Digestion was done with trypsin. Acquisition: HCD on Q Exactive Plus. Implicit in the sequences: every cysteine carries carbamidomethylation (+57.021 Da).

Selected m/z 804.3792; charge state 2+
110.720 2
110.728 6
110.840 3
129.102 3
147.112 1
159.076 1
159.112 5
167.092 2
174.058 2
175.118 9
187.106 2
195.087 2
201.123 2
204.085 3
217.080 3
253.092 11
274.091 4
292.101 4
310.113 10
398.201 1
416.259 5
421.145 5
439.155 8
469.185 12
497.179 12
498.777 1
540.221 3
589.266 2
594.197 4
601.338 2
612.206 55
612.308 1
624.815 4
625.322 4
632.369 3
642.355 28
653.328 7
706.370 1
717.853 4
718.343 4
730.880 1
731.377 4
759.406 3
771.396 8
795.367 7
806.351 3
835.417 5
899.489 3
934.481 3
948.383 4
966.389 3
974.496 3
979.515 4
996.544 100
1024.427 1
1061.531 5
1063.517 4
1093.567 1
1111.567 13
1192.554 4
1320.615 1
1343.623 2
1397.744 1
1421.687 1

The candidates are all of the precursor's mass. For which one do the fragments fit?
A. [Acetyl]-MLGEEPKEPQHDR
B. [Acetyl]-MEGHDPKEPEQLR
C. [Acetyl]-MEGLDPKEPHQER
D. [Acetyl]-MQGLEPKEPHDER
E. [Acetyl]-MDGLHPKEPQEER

B, i.e. [Acetyl]-MEGHDPKEPEQLR.

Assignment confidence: 99%
Assigned peaks: 175.118 y1, 416.259 y3, 642.355 y5, 771.396 y6, 899.489 y7, 996.544 y8, 498.777 y8^2, 1111.567 y9, 624.815 y10^2, 653.328 y11^2, 717.853 y12^2, 174.058 b1, 497.179 b4, 612.206 b5, 966.389 b8, 625.322 y5-NH3, 979.515 y8-NH3, 1093.567 y9-H2O, 594.197 b5-H2O, 948.383 b8-H2O, 469.185 a4, 795.367 precursor-H2O^2, 167.092 int. GH-CO, 195.087 int. GH, 253.092 int. HD, 310.113 int. GHD, 439.155 int. EGHD